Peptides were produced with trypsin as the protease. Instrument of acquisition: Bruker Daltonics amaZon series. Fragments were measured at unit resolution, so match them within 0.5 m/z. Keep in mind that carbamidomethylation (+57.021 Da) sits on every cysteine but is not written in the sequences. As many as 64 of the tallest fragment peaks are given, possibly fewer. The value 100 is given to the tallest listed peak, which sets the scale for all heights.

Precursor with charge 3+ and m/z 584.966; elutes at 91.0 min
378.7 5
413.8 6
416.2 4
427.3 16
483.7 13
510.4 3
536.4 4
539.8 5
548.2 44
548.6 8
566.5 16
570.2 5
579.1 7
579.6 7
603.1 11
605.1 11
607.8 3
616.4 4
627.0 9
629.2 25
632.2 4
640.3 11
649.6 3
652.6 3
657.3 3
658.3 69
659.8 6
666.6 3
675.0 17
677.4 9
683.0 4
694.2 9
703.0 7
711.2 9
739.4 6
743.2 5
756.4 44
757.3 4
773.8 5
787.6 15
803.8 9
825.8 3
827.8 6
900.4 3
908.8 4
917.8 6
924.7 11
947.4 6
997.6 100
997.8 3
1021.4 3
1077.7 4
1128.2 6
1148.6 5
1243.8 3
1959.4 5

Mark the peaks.
658.3 is y5; 787.6 is y6 +E; 900.4 is y7 +I; 997.6 is y8 +P; 570.2 is b5; 756.4 is b7 +GE; 378.7 is b7++; 427.3 is b8++ +P; 483.7 is b9++ +I; 548.2 is b10++ +E; 711.2 is b13++ +PEV; 803.8 is b14++ +W; 640.3 is y5-H2O; 579.1 is prec-H2O+++; 757.3 is b7 M+1

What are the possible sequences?
1. HMTTVGEPIEPEVWK: very high

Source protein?
Acetate--CoA ligase (acsA1, A0A975BJM0), residues 402 to 416.

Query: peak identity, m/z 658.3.
m/z 658.3, ion y5, the last 5 residues (PEVWK), charge 1+.